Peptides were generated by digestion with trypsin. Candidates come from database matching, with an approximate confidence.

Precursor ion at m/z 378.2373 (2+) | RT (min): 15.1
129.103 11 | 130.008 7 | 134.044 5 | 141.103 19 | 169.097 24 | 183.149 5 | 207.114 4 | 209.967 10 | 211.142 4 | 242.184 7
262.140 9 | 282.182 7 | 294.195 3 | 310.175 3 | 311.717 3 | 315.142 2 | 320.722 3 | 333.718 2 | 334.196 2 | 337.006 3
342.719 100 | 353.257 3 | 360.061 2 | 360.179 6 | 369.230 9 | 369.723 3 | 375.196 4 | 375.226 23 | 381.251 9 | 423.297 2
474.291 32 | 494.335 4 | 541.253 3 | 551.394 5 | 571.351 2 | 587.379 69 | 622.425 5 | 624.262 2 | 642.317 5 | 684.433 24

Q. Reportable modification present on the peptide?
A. Nope.

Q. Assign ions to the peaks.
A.
134.04 → y1 +D
262.14 → y2 +K
375.23 → y3 +L
474.29 → y4 +V
587.38 → y5 +L
294.20 → y5++
684.43 → y6 +P
342.72 → y6++
169.10 → b2 +AP
282.18 → b3 +L
381.25 → b4 +V
494.34 → b5 +L
622.43 → b6 +K
311.72 → b6++
333.72 → y6-H2O++
141.10 → a2
353.26 → a4
369.23 → parent-H2O++
369.72 → parent-NH3++
423.30 → int(PLVL)
551.39 → int(PLVLK)

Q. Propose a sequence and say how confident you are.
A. APLVLKD (prob. 0.99)